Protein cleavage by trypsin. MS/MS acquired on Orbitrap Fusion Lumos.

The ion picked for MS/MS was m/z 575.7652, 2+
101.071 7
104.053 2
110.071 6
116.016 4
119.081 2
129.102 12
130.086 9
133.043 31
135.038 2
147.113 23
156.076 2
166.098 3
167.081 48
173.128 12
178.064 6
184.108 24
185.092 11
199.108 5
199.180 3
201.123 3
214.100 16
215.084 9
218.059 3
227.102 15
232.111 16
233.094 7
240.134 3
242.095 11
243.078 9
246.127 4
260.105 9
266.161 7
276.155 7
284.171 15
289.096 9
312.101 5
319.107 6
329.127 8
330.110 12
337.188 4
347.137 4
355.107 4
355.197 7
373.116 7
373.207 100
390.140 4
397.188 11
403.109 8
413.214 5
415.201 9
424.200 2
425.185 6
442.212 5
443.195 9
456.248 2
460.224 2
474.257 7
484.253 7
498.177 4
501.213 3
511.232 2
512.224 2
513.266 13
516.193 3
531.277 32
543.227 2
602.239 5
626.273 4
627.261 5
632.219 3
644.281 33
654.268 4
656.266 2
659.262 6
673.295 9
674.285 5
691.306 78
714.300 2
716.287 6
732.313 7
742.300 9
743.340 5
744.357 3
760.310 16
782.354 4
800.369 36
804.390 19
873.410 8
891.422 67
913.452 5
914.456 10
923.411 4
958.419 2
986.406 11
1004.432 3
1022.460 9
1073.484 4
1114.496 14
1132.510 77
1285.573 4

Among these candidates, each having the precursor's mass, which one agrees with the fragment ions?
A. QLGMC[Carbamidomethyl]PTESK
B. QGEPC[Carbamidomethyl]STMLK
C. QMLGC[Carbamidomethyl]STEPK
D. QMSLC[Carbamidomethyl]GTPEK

Choice D (QMSLC[Carbamidomethyl]GTPEK).

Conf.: 99%
Identified fragments: 147.11 y1; 276.16 y2; 373.21 y3; 474.26 y4; 531.28 y5; 691.31 y6; 804.39 y7; 891.42 y8; 1022.46 y9; 260.11 b2; 347.14 b3; 460.22 b4; 129.10 y1-H2O; 130.09 y1-NH3; 355.20 y3-H2O; 456.25 y4-H2O; 513.27 y5-H2O; 673.30 y6-H2O; 674.29 y6-NH3; 873.41 y8-H2O; 242.10 b2-H2O; 243.08 b2-NH3; 329.13 b3-H2O; 330.11 b3-NH3; 442.21 b4-H2O; 443.20 b4-NH3; 602.24 b5-H2O; 659.26 b6-H2O; 760.31 b7-H2O; 986.41 b9-H2O; 101.07 a1; 232.11 a2; 173.13 SL-CO internal; 199.11 TP internal; 201.12 SL internal; 218.06 C[Carbamidomethyl]G internal; 227.10 PE internal; 319.11 C[Carbamidomethyl]GT internal; 104.05 immonium M; 133.04 immonium C(cam)